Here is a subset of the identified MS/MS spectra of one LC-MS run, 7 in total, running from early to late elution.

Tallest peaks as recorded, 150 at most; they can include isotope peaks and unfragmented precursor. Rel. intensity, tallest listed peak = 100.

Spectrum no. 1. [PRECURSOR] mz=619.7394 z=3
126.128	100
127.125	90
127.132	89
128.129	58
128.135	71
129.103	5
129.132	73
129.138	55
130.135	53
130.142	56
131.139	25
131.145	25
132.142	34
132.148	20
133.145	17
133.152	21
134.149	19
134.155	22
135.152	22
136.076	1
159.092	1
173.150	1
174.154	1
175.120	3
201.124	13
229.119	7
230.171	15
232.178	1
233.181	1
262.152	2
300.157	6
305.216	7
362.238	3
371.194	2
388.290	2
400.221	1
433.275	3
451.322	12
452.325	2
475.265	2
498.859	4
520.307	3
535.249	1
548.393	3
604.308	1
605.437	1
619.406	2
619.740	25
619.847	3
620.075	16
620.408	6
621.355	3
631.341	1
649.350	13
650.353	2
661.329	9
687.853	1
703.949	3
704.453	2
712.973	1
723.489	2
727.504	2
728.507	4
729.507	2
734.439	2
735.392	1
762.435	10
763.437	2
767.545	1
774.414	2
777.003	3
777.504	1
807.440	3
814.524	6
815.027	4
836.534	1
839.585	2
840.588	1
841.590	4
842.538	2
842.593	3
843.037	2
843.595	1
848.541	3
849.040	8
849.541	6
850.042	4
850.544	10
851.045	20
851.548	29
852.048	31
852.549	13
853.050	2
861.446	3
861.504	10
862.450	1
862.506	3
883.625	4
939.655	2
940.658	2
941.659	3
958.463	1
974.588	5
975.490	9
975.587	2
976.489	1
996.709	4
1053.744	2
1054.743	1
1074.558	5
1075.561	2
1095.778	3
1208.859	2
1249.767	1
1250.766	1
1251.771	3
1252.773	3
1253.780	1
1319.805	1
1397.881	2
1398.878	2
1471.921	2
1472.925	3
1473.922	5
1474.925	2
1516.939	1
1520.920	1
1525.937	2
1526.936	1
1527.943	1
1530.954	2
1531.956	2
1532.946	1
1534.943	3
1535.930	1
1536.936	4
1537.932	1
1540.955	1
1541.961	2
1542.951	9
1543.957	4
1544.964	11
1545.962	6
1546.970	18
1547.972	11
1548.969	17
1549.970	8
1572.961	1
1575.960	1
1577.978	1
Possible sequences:
1. (+304.21)-GASEIVLK(+304.21)K(+304.21) | 0.99
Ion assignments:
- reporter ion, 126.128
- reporter ion, 127.125
- reporter ion, 127.132
- reporter ion, 129.132
- reporter ion, 128.135
- reporter ion, 128.129
- reporter ion, 130.142
- reporter ion, 129.138
- reporter ion, 130.135
- reporter ion, 132.142
- p+++, 619.740
- reporter ion, 131.139
- reporter ion, 131.145
- reporter ion, 135.152
- reporter ion, 134.155
- reporter ion, 133.152
- reporter ion, 132.148
- reporter ion, 134.149
- reporter ion, 133.145
- p+++ isotope, 620.075
- b4, 649.350
- y1, 451.322
- b6, 861.504
- b5, 762.435
- whole tag, 305.216
- p+++ 2nd isotope, 620.408
- b7, 974.588
- y3, 996.709
- y2, 883.625
- y3++, 498.859
- b6 isotope, 862.506
- b8++, 703.949
- y4, 1095.778
- b1, 362.238
- b2, 433.275
- b3, 520.307
- a4, 621.355
- y4++, 548.393
- b4 isotope, 650.353
- b8++ isotope, 704.453
- a5, 734.439
- b5 isotope, 763.437
- y5, 1208.859
- y1 isotope, 452.325
- b7 isotope, 975.587
- y7++, 712.973
- b4-H2O, 631.341

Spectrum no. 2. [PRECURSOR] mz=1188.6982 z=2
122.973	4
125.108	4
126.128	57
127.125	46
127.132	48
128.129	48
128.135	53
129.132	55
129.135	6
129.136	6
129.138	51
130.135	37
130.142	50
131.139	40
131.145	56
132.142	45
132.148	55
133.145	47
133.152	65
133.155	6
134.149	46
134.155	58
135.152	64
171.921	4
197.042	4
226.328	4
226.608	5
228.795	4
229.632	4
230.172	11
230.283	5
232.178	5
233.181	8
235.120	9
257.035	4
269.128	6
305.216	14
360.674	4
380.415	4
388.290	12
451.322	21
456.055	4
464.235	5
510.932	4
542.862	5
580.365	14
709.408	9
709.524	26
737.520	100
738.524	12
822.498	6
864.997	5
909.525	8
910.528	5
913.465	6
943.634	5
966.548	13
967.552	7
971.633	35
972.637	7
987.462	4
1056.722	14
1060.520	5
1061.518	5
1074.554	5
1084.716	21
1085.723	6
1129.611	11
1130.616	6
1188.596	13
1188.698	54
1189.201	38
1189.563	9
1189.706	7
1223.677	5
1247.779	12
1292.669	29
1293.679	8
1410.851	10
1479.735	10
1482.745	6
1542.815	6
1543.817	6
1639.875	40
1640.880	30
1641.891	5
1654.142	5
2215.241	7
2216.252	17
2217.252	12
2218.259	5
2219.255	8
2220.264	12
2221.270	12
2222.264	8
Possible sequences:
1. (+304.21)-K(+304.21)PHIYYGSLEEK(+304.21) | 0.99
Ion assignments:
- b1, 737.520
- reporter ion, 133.152
- reporter ion, 135.152
- reporter ion, 134.155
- reporter ion, 126.128
- reporter ion, 131.145
- reporter ion, 132.148
- reporter ion, 129.132
- p++, 1188.698
- reporter ion, 128.135
- reporter ion, 129.138
- reporter ion, 130.142
- reporter ion, 128.129
- reporter ion, 127.132
- reporter ion, 133.145
- reporter ion, 134.149
- reporter ion, 127.125
- reporter ion, 132.142
- reporter ion, 131.139
- y11, 1639.875
- p++ isotope, 1189.201
- reporter ion, 130.135
- b3, 971.633
- y11 isotope, 1640.880
- y8, 1292.669
- a1, 709.524
- y1, 451.322
- b4, 1084.716
- whole tag, 305.216
- a4, 1056.722
- y2, 580.365
- y6, 966.548
- b1 isotope, 738.524
- b5, 1247.779
- y7, 1129.611
- b6, 1410.851
- y3, 709.408
- int PH, 235.120
- y8 isotope, 1293.679
- y5, 909.525
- y6 isotope, 967.552
- b3 isotope, 972.637
- p++ 2nd isotope, 1189.706
- y10, 1542.815
- y10 isotope, 1543.817
- reporter ion, 129.136
- reporter ion, 133.155
- y4, 822.498
- y7 isotope, 1130.616
- b4 isotope, 1085.723
- reporter ion, 129.135
- y11 2nd isotope, 1641.891
- a3, 943.634
- y5 isotope, 910.528

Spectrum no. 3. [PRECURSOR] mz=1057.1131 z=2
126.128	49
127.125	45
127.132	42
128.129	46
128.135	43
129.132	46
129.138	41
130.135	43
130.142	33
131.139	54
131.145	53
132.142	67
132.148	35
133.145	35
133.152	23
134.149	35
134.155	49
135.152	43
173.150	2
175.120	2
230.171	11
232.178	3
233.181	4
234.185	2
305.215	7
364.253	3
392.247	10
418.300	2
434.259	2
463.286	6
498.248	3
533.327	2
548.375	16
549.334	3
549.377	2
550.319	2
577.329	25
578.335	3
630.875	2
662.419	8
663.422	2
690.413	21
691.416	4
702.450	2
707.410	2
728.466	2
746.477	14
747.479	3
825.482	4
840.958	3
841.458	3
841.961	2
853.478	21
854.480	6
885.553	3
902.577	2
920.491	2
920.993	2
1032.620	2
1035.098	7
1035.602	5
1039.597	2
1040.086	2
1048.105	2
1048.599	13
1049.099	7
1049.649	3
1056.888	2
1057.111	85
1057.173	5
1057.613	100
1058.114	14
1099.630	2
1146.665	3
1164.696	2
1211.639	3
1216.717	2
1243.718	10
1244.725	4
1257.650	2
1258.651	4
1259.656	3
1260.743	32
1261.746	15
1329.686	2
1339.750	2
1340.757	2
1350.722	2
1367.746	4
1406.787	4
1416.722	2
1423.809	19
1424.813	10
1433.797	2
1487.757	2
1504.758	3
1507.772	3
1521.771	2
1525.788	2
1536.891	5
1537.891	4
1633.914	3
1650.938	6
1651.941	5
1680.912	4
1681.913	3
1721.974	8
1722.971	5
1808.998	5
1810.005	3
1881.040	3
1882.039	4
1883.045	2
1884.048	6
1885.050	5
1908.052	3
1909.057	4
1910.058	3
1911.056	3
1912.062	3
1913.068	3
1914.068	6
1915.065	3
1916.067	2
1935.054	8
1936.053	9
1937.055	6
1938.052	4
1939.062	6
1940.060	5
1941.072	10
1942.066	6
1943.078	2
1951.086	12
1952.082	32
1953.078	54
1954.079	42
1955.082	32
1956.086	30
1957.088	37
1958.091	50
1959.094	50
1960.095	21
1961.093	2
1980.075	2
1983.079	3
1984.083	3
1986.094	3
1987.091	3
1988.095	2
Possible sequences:
1. (+304.21)-SANIYPNFRPTPK(+304.21) | 0.99
Ion assignments:
- p++ isotope, 1057.613
- p++, 1057.111
- reporter ion, 132.142
- reporter ion, 131.139
- reporter ion, 131.145
- reporter ion, 126.128
- reporter ion, 134.155
- reporter ion, 129.132
- reporter ion, 128.129
- reporter ion, 127.125
- reporter ion, 128.135
- reporter ion, 135.152
- reporter ion, 130.135
- reporter ion, 127.132
- reporter ion, 129.138
- reporter ion, 133.145
- reporter ion, 134.149
- reporter ion, 132.148
- reporter ion, 130.142
- y8, 1260.743
- b3, 577.329
- reporter ion, 133.152
- b4, 690.413
- b5, 853.478
- y9, 1423.809
- y2, 548.375
- y8 isotope, 1261.746
- p++ 2nd isotope, 1058.114
- y4, 746.477
- p-NH3++, 1048.599
- b1, 392.247
- y9 isotope, 1424.813
- y8-NH3, 1243.718
- a4, 662.419
- y12, 1721.974
- whole tag, 305.215
- p-NH3++ isotope, 1049.099
- b5 isotope, 854.480
- b2, 463.286
- y11, 1650.938
- y11 isotope, 1651.941
- y12 isotope, 1722.971
- y10, 1536.891
- b9, 1367.746
- y8-NH3 isotope, 1244.725
- a5, 825.482
- b4 isotope, 691.416
- y10 isotope, 1537.891
- y9-NH3, 1406.787
- b3 isotope, 578.335
- y5-NH3, 885.553
- a3, 549.334
- b8, 1211.639
- y4 isotope, 747.479
- y11-NH3, 1633.914
- y6, 1049.649
- a1, 364.253
- y7-NH3, 1146.665
- y2 isotope, 549.377
- b9-NH3, 1350.722
- p-H2O++, 1048.105
- y8++, 630.875
- y6-NH3, 1032.620
- y5, 902.577
- a9, 1339.750
- y4-H2O, 728.466
- a9 isotope, 1340.757
- a4 isotope, 663.422

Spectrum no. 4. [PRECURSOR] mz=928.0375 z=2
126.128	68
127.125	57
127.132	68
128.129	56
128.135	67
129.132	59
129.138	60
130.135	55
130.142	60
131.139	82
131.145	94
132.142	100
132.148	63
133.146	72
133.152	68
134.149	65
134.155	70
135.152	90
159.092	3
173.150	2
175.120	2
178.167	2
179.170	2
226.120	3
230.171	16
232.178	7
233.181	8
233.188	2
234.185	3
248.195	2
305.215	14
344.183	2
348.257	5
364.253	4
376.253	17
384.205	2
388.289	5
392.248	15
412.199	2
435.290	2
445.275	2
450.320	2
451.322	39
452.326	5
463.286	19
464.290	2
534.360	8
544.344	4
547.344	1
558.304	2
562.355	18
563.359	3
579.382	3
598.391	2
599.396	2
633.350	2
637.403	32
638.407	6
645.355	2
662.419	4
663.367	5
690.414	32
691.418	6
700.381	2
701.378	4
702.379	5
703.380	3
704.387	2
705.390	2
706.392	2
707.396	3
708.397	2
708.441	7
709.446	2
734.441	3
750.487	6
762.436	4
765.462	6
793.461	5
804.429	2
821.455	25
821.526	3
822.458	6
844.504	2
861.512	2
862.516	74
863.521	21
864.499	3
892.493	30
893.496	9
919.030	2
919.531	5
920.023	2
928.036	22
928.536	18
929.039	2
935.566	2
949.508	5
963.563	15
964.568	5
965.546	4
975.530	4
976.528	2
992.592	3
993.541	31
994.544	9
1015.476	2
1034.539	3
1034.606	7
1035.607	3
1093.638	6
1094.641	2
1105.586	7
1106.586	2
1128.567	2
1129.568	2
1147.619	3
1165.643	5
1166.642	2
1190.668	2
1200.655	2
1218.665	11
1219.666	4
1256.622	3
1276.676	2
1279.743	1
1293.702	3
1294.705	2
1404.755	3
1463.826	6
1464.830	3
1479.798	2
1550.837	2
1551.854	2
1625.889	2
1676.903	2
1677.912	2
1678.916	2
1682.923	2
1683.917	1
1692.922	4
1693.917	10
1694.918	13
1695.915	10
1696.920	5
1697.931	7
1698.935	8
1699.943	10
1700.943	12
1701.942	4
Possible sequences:
1. (+304.21)-SPSSVTGNALWK(+304.21) | 0.99
Ion assignments:
- reporter ion, 132.142
- reporter ion, 131.145
- reporter ion, 135.152
- reporter ion, 131.139
- reporter ion, 133.146
- reporter ion, 134.155
- reporter ion, 127.132
- reporter ion, 126.128
- reporter ion, 133.152
- reporter ion, 128.135
- reporter ion, 134.149
- reporter ion, 132.148
- reporter ion, 129.138
- reporter ion, 130.142
- reporter ion, 129.132
- reporter ion, 127.125
- reporter ion, 128.129
- reporter ion, 130.135
- y1, 451.322
- y2, 637.403
- p++, 928.036
- p++ isotope, 928.536
- b1, 392.248
- whole tag, 305.215
- b10, 1218.665
- b9, 1105.586
- y2 isotope, 638.407
- y11, 1463.826
- y7, 1093.638
- y3, 750.487
- b4, 663.367
- y1 isotope, 452.326
- p-NH3++, 919.531
- b10 isotope, 1219.666
- a1, 364.253
- b5, 762.436
- y11 isotope, 1464.830
- y6, 992.592
- imm. W, 159.092
- b11, 1404.755
- y4, 821.526
- a5, 734.441
- b9 isotope, 1106.586
- y7 isotope, 1094.641
- y5, 935.566
- p++ 2nd isotope, 929.039
- b4-H2O, 645.355
- p-H2O++, 919.030
- b10-H2O, 1200.655
- y9, 1279.743

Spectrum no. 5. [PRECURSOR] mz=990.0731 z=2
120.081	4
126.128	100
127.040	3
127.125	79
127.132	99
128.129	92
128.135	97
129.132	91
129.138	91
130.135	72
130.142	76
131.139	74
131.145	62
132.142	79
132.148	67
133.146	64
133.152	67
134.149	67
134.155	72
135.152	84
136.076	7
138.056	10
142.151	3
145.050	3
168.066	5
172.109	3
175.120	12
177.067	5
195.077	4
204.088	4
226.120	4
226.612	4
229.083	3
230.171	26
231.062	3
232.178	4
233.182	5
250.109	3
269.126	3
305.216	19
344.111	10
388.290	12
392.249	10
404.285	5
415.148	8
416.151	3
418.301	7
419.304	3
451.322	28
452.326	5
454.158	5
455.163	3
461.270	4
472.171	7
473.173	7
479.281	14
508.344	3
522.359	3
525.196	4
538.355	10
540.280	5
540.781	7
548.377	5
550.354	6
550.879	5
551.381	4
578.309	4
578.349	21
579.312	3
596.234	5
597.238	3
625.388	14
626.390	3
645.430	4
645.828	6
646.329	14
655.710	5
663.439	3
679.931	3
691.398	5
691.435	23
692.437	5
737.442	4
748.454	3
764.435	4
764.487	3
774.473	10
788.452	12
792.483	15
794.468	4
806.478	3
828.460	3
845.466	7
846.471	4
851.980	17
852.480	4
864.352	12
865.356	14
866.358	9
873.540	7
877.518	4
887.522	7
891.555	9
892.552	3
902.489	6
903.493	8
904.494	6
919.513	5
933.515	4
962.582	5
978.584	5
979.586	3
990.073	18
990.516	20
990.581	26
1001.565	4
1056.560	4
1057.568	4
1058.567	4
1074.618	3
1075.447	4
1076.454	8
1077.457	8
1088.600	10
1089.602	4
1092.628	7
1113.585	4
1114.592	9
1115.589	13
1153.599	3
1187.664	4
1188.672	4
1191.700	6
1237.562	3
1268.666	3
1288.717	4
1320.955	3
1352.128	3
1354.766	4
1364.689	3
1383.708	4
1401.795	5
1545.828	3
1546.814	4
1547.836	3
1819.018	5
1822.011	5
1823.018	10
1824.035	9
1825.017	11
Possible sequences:
1. (+304.21)-SSVLTVSNVYSSK(+304.21) | 0.99
Ion assignments:
- reporter ion, 126.128
- reporter ion, 127.132
- reporter ion, 128.135
- reporter ion, 128.129
- reporter ion, 129.132
- reporter ion, 129.138
- reporter ion, 135.152
- reporter ion, 132.142
- reporter ion, 127.125
- reporter ion, 130.142
- reporter ion, 131.139
- reporter ion, 134.155
- reporter ion, 130.135
- reporter ion, 134.149
- reporter ion, 132.148
- reporter ion, 133.152
- reporter ion, 133.146
- reporter ion, 131.145
- y1, 451.322
- p++ isotope, 990.581
- b4, 691.435
- b3, 578.349
- whole tag, 305.216
- p++, 990.073
- b5, 792.483
- y3, 625.388
- b2, 479.281
- y4, 788.452
- y2, 538.355
- b5-H2O, 774.473
- b1, 392.249
- y7, 1088.600
- b6, 891.555
- b8, 1092.628
- imm. Y, 136.076
- y5, 887.522
- b6-H2O, 873.540
- a3, 550.354
- b9, 1191.700
- b7, 978.584
- y10, 1401.795
- y1 isotope, 452.326
- b4 isotope, 692.437
- y6, 1001.565
- b10, 1354.766
- y9, 1288.717
- y8, 1187.664
- y7 isotope, 1089.602
- y8 isotope, 1188.672
- b2-H2O, 461.270
- b8-H2O, 1074.618
- b6 isotope, 892.552
- b7 isotope, 979.586
- y3 isotope, 626.390
- a5, 764.487
- a4, 663.439

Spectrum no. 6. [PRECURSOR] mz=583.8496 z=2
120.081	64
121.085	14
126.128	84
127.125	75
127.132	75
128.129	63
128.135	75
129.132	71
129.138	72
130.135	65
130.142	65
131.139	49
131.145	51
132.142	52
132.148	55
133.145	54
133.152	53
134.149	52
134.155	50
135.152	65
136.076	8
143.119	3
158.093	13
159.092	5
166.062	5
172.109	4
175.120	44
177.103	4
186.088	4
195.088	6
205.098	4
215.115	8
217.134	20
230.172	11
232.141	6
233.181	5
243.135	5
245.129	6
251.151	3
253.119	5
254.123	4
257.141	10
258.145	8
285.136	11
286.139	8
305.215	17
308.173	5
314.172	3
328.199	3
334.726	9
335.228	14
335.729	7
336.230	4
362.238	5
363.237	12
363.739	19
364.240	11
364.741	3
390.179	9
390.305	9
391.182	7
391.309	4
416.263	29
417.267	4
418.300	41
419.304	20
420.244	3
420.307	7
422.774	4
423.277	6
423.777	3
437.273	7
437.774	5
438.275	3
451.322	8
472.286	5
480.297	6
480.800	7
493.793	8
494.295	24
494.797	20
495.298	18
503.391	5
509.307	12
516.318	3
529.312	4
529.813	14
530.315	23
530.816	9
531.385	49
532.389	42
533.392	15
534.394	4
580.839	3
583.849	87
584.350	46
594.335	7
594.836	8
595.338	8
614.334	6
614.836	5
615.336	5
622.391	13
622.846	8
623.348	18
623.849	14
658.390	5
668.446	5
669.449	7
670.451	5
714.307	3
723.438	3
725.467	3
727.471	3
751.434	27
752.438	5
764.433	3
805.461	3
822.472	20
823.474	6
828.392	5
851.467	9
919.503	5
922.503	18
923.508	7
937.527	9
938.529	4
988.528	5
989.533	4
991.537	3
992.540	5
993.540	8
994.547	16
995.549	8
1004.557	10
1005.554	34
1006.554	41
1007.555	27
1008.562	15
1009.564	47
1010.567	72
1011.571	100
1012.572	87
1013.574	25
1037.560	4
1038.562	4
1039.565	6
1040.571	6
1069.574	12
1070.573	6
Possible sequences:
1. (+304.21)-GFLEALGR | 0.99
Ion assignments:
- p++, 583.849
- reporter ion, 126.128
- reporter ion, 127.125
- reporter ion, 127.132
- reporter ion, 128.135
- reporter ion, 129.138
- reporter ion, 129.132
- reporter ion, 130.142
- reporter ion, 135.152
- reporter ion, 130.135
- imm. F, 120.081
- reporter ion, 128.129
- reporter ion, 132.148
- reporter ion, 133.145
- reporter ion, 133.152
- reporter ion, 132.142
- reporter ion, 134.149
- reporter ion, 131.145
- reporter ion, 134.155
- reporter ion, 131.139
- p++ isotope, 584.350
- y1, 175.120
- y4, 416.263
- b4, 751.434
- b5, 822.472
- whole tag, 305.215
- imm. F isotope, 121.085
- b3, 622.391
- y1-NH3, 158.093
- b2, 509.307
- y2-NH3, 215.115
- y2, 232.141
- b5 isotope, 823.474
- b4 isotope, 752.438
- y6, 658.390
- b1, 362.238
- y4 isotope, 417.267
- y7, 805.461
- int LEA, 314.172
- y3-NH3, 328.199
- a4, 723.438

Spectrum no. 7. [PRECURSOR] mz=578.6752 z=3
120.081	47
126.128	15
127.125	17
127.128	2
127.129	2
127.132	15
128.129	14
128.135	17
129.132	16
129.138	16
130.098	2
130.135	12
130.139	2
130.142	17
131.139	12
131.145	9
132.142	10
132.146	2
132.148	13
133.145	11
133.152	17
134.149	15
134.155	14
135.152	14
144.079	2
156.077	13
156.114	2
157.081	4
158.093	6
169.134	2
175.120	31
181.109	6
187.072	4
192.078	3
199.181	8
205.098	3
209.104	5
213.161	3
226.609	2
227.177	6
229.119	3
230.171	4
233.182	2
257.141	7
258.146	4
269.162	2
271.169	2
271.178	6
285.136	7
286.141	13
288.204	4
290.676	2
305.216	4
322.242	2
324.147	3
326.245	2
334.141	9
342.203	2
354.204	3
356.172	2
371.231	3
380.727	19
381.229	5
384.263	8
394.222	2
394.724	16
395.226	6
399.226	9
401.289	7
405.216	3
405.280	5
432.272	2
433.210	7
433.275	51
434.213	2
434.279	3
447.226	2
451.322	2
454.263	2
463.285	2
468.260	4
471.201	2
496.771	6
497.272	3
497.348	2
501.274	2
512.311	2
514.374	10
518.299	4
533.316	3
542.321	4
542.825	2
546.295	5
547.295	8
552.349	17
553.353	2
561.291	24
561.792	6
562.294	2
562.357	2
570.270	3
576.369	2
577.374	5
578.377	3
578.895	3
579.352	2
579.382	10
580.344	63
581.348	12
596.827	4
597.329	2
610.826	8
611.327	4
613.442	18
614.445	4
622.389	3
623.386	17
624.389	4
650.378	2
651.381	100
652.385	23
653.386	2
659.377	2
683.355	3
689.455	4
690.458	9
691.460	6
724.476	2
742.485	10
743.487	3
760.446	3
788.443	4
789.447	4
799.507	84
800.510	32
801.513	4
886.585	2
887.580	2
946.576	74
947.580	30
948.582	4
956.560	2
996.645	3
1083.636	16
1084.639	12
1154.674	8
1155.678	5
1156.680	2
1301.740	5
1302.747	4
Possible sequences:
1. (+304.21)-QFAHFGEVILIR | 0.99
Ion assignments:
- b3, 651.381
- y7, 799.507
- y8, 946.576
- b2, 580.344
- b1, 433.275
- imm. F, 120.081
- y7 isotope, 800.510
- y1, 175.120
- y8 isotope, 947.580
- b7++, 561.291
- b3 isotope, 652.385
- y5, 613.442
- reporter ion, 127.125
- reporter ion, 128.135
- a2, 552.349
- reporter ion, 133.152
- a3, 623.386
- reporter ion, 130.142
- reporter ion, 129.132
- y9, 1083.636
- reporter ion, 129.138
- b4++, 394.724
- reporter ion, 127.132
- reporter ion, 134.149
- reporter ion, 126.128
- reporter ion, 134.155
- reporter ion, 128.129
- reporter ion, 135.152
- int GEV, 286.141
- reporter ion, 132.148
- y9 isotope, 1084.639
- reporter ion, 130.135
- b2 isotope, 581.348
- reporter ion, 131.139
- reporter ion, 133.145
- reporter ion, 132.142
- y4, 514.374
- y6, 742.485
- reporter ion, 131.145
- int GEVI, 399.226
- int FGE, 334.141
- b8++, 610.826
- y3-NH3, 384.263
- int IL-CO, 199.181
- y10, 1154.674
- int HF-CO, 257.141
- int HF, 285.136
- int FGEV, 433.210
- y3, 401.289
- b4++ isotope, 395.226
- int IL, 227.177
- y2-NH3, 271.178
- b6++, 496.771
- int AH-CO, 181.109
- b7++ isotope, 561.792
- y1-NH3, 158.093
- a1, 405.280
- y10 isotope, 1155.678
- y11, 1301.740
- int AH, 209.104
- y11 isotope, 1302.747
- a3 isotope, 624.389
- int GE, 187.072
- b4, 788.443
- y7 2nd isotope, 801.513
- whole tag, 305.216
- y9++, 542.321
- y5 isotope, 614.445
- y2, 288.204
- b8++ isotope, 611.327
- b4 isotope, 789.447
- y8 2nd isotope, 948.582
- b5++, 468.260
- int FG, 205.098
- b1 isotope, 434.279
- int VI, 213.161
- int EV, 229.119
- a4, 760.446
- b6++ isotope, 497.272
- y9-H2O++, 533.316
- y6 isotope, 743.487
- int VIL, 326.245
- y6-H2O, 724.476
- y10 2nd isotope, 1156.680
- y4-NH3, 497.348
- int HFGE, 471.201
- int FGEV isotope, 434.213
- int FAH, 356.172
- reporter ion, 127.129
- b7++ 2nd isotope, 562.294
- reporter ion, 127.128
- b3 2nd isotope, 653.386
- a2 isotope, 553.353
- y9++ isotope, 542.825
- int EVI, 342.203
- reporter ion, 130.139
- reporter ion, 132.146

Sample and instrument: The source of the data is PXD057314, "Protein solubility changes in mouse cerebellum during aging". Taxon: Mus musculus. Conditions of this sample: run type: fraction series; material: cerebellum; fraction: 20. Peptides were produced with trypsin as the protease. Precursors were fragmented using HCD; instrument: Orbitrap Exploris 480.